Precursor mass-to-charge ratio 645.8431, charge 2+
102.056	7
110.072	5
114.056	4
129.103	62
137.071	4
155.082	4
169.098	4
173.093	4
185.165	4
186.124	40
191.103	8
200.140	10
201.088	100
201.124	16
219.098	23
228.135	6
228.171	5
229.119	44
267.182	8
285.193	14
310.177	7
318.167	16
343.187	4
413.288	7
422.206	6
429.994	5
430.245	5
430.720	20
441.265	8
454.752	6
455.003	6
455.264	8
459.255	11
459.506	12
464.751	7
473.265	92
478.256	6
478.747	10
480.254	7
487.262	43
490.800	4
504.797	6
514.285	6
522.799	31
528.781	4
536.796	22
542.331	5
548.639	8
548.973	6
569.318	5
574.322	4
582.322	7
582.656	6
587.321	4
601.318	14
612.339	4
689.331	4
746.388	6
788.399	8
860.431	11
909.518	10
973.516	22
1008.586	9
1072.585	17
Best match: GKVKEGM(+15.99)NIVEA
Assignment confidence: secure
Precursor error: +5.2 ppm
Matched intensity: 57%
Bonds covered: 9 of 11
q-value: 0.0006
Protein match: Peptidyl-prolyl cis-trans isomerase A (Ppia, P17742)
Location: 130-141
Taxon: Mus musculus
Observed mass: 1289.672 Da
Peak assignments: {"y2-18": 201.088, "int. VE": 229.119, "b9^2": 487.262, "b2": 186.124, "y2": 219.098, "b10^2": 536.796, "b9": 973.516, "b8^2": 430.720, "b10": 1072.585, "int. VE-28": 201.124, "y3": 318.167, "b3": 285.193, "b11^2": 601.318, "b8": 860.431, "b9-17^2": 478.747, "b9-64": 909.518, "int. NI-28": 200.140, "b10-64": 1008.586, "b3-18": 267.182, "b4": 413.288, "b6-17": 582.322, "immonium E": 102.056, "int. NI": 228.135, "b7": 746.388, "b9-18^2": 478.256, "b8-17^2": 422.206, "b5": 542.331, "int. KV": 228.171, "b2-17": 169.098}

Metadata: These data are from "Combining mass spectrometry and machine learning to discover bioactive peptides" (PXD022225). The biological material was derived from Mus musculus. Recorded for this sample: material: brain; strain: C57BL/KS; genotype: Lepr db/+; health: lean control; time: age 15 weeks. Proteolytic digestion was not part of the sample preparation. MS2 fragmentation method: HCD.